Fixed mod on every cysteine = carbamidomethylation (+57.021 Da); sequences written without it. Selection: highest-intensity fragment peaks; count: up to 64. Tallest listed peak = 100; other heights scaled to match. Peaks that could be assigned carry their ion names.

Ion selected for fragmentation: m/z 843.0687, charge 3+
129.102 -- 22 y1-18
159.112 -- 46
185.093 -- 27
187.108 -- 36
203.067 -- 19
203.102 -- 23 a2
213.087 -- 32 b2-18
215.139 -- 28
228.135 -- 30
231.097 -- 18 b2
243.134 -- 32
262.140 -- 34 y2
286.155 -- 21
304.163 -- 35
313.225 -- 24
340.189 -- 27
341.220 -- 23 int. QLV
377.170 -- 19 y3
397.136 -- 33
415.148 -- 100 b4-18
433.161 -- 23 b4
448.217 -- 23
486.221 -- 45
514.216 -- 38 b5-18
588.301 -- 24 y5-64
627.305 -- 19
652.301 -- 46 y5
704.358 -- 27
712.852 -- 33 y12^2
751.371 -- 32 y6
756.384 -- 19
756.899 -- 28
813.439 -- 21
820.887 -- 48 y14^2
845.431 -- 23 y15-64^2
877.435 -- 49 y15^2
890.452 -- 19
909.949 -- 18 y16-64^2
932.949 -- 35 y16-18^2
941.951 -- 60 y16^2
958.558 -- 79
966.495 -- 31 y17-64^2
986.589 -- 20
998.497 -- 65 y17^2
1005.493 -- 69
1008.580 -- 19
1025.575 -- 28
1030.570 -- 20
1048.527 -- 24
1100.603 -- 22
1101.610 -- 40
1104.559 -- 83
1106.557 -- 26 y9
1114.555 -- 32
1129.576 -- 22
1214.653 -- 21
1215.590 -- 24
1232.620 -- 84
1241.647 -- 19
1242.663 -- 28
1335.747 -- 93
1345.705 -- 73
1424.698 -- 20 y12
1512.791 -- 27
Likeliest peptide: ETSDVIELTDGNFNQLVM[Oxidation]KDDK
Confidence in the match: very strong
Modified residues: oxidation on M18 | Mass error: +1.9 ppm | Matched intensity: 38% | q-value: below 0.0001 | Protein: protein disulfide-isomerase (TGME49_249270, S8G9U7) | Residues: 286-307 | Protein's organism: Toxoplasma gondii | Residues the ladder does not order: E1-T2, S3-D4, T9-D10, G11-F13, N14-L16, M18-K19, D21-K22

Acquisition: Organism: Toxoplasma gondii ME49. The sample: strain: ME49; extract: in-gel tryptic digest. Peptides were produced with trypsin as the protease. Instrument for these spectra: Orbitrap Eclipse.